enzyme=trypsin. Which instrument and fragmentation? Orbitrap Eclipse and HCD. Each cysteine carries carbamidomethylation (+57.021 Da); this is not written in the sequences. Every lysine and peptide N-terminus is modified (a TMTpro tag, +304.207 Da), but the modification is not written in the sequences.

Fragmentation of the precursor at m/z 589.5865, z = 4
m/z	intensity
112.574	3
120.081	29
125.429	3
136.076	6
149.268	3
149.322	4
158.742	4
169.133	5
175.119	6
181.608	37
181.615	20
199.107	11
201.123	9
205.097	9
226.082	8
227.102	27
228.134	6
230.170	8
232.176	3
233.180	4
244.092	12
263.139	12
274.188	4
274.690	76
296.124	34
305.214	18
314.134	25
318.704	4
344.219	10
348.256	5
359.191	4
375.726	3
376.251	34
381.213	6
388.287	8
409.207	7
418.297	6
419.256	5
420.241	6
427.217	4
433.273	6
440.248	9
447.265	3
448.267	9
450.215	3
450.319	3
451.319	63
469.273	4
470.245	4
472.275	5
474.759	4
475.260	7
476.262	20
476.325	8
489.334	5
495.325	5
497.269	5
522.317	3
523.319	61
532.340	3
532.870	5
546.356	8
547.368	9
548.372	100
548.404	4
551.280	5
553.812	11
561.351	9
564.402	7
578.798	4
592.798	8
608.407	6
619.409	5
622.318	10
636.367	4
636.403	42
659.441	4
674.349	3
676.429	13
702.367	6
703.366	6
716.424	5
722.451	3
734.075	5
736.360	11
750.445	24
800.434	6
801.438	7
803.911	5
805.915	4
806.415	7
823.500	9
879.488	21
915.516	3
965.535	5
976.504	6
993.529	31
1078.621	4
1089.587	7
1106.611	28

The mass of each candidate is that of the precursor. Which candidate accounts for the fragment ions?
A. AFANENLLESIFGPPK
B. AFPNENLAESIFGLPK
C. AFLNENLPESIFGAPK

Choice C (AFLNENLPESIFGAPK). Matched b and y fragment ions: 5 for A, 6 for B and 13 for C.

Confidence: confident, 99%
Assignments: 120.081 immonium F, 199.107 PE-CO internal, 201.123 SI internal, 205.097 FG internal, 226.082 NE-H2O internal, 227.102 PE internal, 228.134 LN internal, 244.092 NE internal, 274.690 y2^2, 296.124 PES-H2O internal, 305.214 tag ion, 314.134 PES internal, 348.256 a1, 376.251 b1, 427.217 LPES internal, 451.319 y1, 495.325 a2, 523.319 b2, 548.372 y2, 608.407 a3, 619.409 y3, 636.403 b3, 676.429 y4, 722.451 a4, 750.445 b4, 823.500 y5, 879.488 b5, 965.535 a6, 976.504 b6-NH3, 993.529 b6, 1078.621 a7, 1089.587 b7-NH3, 1106.611 b7